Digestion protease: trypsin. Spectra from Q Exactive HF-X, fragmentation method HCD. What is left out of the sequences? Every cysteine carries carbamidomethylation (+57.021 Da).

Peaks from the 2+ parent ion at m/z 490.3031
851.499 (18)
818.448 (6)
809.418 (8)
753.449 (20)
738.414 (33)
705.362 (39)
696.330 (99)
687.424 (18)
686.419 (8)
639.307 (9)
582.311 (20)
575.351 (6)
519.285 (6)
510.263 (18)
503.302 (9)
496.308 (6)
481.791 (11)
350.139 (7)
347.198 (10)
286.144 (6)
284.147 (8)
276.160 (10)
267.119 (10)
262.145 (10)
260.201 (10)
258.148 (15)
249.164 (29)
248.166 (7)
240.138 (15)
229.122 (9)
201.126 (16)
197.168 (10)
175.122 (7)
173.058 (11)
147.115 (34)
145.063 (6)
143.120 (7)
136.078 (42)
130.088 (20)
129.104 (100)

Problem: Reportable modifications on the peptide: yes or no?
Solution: No, there is none to report.

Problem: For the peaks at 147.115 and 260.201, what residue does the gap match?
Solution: The residue mass of leucine or isoleucine (L/I) is 113.084, which matches the gap of 113.086.

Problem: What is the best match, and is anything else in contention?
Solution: KIYSEVLK
Est. probability: 99%

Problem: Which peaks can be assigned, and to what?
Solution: 147.115 is y1, 260.201 is y2, 575.351 is y5, 738.414 is y6, 851.499 is y7, 129.104 is y1-H2O, 130.088 is y1-NH3, 481.791 is precursor-NH3++, 136.078 is immonium Y

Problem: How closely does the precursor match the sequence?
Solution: Error +17.0 ppm vs. calculated m/z 490.2948.